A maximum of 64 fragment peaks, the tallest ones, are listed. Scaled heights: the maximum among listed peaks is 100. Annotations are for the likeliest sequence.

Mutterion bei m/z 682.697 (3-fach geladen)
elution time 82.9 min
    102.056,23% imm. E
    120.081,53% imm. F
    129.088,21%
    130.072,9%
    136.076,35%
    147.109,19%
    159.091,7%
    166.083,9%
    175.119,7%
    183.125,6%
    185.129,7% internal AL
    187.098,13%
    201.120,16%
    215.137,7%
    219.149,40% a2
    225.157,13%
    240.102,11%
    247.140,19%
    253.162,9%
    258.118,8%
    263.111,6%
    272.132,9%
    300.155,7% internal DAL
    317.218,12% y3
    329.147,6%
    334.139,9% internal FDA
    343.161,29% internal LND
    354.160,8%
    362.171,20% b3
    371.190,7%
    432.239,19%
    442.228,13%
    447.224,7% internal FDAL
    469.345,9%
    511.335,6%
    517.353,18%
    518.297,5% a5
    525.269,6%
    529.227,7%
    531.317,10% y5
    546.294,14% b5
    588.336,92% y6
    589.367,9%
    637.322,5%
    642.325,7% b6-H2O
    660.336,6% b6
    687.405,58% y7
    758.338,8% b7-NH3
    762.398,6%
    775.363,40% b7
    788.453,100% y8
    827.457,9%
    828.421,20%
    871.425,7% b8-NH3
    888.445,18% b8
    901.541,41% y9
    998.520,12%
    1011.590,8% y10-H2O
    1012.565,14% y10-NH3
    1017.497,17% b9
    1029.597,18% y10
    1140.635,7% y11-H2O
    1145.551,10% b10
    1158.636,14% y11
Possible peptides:
#1 VFDALNDLEQLTVGVDAVK (confidence 99%)
PTMs: none
Elemental formula: C91H148N22O31
Monoisotopic mass: 2045.0681 Da
Bonds covered: 12 of 18
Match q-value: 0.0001

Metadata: Proteins were subjected to digestion with trypsin.